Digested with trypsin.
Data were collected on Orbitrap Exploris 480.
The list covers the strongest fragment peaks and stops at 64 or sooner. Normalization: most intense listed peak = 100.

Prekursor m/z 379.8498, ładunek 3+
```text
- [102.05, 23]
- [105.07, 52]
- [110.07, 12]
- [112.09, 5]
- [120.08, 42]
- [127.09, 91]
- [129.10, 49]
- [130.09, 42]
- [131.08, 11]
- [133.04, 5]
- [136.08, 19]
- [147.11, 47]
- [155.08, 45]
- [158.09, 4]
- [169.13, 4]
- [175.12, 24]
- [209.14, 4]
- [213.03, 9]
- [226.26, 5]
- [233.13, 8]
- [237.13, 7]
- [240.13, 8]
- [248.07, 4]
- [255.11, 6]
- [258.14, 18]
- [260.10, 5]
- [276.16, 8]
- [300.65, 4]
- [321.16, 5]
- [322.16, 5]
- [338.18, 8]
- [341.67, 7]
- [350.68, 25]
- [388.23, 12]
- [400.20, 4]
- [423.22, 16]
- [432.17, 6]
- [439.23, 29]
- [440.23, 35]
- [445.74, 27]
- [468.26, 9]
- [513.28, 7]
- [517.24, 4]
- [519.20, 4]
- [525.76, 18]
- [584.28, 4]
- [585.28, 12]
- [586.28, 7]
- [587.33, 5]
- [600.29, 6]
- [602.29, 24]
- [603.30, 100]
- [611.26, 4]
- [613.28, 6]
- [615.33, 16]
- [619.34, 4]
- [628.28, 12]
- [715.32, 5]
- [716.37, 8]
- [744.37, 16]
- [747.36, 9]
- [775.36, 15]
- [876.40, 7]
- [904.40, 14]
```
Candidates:
1. SC(cam)DRPVFEK (near certain)
Chemical formula: C48H76N14O16S; Bonds covered: 7 of 8; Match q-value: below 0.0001
Marked peaks:
```text
- [102.05, 23] (imm(E))
- [105.07, 52] (n/a)
- [110.07, 12] (n/a)
- [112.09, 5] (imm(R-17))
- [120.08, 42] (imm(F))
- [127.09, 91] (n/a)
- [129.10, 49] (y1-18)
- [130.09, 42] (y1-17)
- [131.08, 11] (n/a)
- [133.04, 5] (imm(C(cam)))
- [136.08, 19] (n/a)
- [147.11, 47] (y1)
- [155.08, 45] (n/a)
- [158.09, 4] (n/a)
- [169.13, 4] (n/a)
- [175.12, 24] (n/a)
- [209.14, 4] (n/a)
- [213.03, 9] (n/a)
- [226.26, 5] (n/a)
- [233.13, 8] (n/a)
- [237.13, 7] (n/a)
- [240.13, 8] (n/a)
- [248.07, 4] (b2)
- [255.11, 6] (n/a)
- [258.14, 18] (y2-18)
- [260.10, 5] (b4^2)
- [276.16, 8] (y2)
- [300.65, 4] (n/a)
- [321.16, 5] (n/a)
- [322.16, 5] (n/a)
- [338.18, 8] (n/a)
- [341.67, 7] (n/a)
- [350.68, 25] (n/a)
- [388.23, 12] (y6^2)
- [400.20, 4] (n/a)
- [423.22, 16] (y3)
- [432.17, 6] (int. C(cam)DR)
- [439.23, 29] (n/a)
- [440.23, 35] (n/a)
- [445.74, 27] (y7^2)
- [468.26, 9] (int. DRPV)
- [513.28, 7] (n/a)
- [517.24, 4] (y8-17^2)
- [519.20, 4] (b4)
- [525.76, 18] (y8^2)
- [584.28, 4] (n/a)
- [585.28, 12] (n/a)
- [586.28, 7] (n/a)
- [587.33, 5] (n/a)
- [600.29, 6] (n/a)
- [602.29, 24] (n/a)
- [603.30, 100] (n/a)
- [611.26, 4] (n/a)
- [613.28, 6] (n/a)
- [615.33, 16] (n/a)
- [619.34, 4] (y5)
- [628.28, 12] (n/a)
- [715.32, 5] (b6)
- [716.37, 8] (n/a)
- [744.37, 16] (n/a)
- [747.36, 9] (n/a)
- [775.36, 15] (n/a)
- [876.40, 7] (n/a)
- [904.40, 14] (n/a)
```